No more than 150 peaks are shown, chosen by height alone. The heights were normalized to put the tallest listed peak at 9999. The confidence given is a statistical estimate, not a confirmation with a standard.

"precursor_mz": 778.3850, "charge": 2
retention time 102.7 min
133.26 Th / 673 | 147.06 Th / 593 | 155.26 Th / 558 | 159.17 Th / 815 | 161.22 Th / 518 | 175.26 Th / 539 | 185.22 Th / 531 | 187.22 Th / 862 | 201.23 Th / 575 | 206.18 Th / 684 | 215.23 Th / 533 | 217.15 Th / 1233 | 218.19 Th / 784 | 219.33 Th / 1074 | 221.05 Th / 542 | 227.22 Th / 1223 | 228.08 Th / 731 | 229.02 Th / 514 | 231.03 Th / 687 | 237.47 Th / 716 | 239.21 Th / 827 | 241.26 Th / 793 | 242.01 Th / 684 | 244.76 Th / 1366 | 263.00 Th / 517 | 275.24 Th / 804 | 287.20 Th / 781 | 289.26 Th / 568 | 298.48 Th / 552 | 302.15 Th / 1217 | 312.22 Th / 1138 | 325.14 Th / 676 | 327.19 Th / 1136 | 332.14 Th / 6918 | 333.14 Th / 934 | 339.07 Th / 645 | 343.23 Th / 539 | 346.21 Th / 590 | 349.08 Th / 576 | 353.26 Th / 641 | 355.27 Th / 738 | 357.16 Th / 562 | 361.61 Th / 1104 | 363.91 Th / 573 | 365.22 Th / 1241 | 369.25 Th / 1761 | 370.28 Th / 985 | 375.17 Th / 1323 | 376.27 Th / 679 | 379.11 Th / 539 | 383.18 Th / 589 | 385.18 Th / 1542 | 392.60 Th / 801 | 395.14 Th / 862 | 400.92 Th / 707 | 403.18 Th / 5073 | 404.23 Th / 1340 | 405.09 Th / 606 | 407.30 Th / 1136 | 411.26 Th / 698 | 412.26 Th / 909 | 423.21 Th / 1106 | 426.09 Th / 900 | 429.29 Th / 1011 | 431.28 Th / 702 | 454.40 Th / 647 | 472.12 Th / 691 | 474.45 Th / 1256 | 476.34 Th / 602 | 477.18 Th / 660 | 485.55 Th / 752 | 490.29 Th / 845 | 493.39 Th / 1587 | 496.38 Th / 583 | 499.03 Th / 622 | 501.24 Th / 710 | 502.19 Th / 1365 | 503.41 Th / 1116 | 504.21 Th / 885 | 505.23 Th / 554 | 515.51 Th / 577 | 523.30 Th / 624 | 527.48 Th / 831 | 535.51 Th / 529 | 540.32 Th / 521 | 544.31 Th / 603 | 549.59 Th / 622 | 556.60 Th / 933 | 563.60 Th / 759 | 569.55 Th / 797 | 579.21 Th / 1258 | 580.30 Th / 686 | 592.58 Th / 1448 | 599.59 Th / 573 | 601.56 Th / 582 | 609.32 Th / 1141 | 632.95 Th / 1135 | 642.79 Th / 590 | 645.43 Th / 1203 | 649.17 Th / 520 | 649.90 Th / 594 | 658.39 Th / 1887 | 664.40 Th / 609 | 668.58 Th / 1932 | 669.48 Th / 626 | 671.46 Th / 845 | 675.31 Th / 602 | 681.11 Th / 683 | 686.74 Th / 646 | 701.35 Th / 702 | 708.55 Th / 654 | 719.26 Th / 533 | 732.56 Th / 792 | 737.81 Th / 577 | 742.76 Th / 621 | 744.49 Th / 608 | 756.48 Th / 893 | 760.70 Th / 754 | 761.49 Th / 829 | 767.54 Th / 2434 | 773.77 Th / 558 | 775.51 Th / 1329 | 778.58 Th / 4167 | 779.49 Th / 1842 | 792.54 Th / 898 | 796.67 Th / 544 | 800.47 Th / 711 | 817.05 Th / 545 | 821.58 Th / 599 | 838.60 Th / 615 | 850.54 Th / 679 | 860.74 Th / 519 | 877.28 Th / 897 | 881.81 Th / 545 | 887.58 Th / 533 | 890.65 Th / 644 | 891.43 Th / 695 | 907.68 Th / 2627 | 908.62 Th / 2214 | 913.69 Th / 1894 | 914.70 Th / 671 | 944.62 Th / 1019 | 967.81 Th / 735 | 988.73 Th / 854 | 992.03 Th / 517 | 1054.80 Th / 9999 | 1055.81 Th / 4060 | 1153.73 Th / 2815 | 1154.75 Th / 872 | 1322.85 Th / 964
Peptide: TDDAVFDTVVQFAK (very strong)
Mods: none
Chemical formula: C70H106N16O24
Error: -0.7 ppm
Matched intensity: 32%
Backbone bonds with an ion: 10 of 13
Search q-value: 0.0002
From protein: 3-hydroxyacyl-CoA dehydrogenase, putative (DR_A0143, Q9RZ10)
Position in protein: 211-224
Neutral mass: 1554.755 Da
Identified fragments: 147.06 -> y1, 201.23 -> y2-NH3, 217.15 -> b2, 332.14 -> b3, 365.22 -> y3, 375.17 -> a4, 385.18 -> b4-H2O, 403.18 -> b4, 404.23 -> b4 isotope, 474.45 -> a5, 476.34 -> y4-NH3, 493.39 -> y4, 502.19 -> b5, 592.58 -> y5, 775.51 -> y7-NH3, 792.54 -> y7, 907.68 -> y8, 1054.80 -> y9, 1055.81 -> y9 isotope, 1153.73 -> y10, 1154.75 -> y10 isotope, 1322.85 -> y12-NH3

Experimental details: The digestion used trypsin. MS/MS fragmentation: HCD. Fragments were measured at unit resolution, so match them within 0.5 m/z.